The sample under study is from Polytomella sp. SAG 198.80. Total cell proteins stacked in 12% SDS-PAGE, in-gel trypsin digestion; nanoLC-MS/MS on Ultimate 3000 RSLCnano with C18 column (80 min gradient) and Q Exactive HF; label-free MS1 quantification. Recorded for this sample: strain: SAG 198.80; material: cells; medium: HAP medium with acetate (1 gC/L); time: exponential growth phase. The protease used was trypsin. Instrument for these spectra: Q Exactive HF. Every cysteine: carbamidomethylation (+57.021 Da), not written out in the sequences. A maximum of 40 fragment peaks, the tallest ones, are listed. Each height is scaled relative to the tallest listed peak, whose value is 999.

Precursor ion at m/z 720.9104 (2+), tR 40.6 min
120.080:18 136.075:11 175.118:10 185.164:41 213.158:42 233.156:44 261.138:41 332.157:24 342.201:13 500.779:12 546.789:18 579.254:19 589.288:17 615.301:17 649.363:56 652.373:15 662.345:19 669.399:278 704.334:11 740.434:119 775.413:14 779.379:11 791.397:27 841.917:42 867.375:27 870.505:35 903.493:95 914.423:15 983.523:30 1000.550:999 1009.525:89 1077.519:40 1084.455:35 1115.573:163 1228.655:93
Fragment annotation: y1 +R = 175.118 | y6 = 669.399 | y7 +A = 740.434 | y8 +Y = 903.493 | y9 +P = 1000.550 | y9^2 = 500.779 | y10 +D = 1115.573 | y11 +L = 1228.655 | b2 +VL = 213.158 | y6-17 = 652.373 | y9-17 = 983.523 | a2 = 185.164 | int(PYA) = 332.157 | int(LLD) = 342.201 | immonium Y = 136.075
Suggested sequence: VLLDPYAPLVQGR
How sure: 99%
Alternatives: -
Modified residues: none | Molecular formula: C67H109N17O18 | Calculated monoisotopic mass: 1439.8136 Da | Precursor mass error: -5.1 ppm | Bond coverage: 7 of 12 | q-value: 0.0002 | Precursor neutral mass: 1439.806 Da | Order not fixed by the main ion series: V1-L2, P8-G12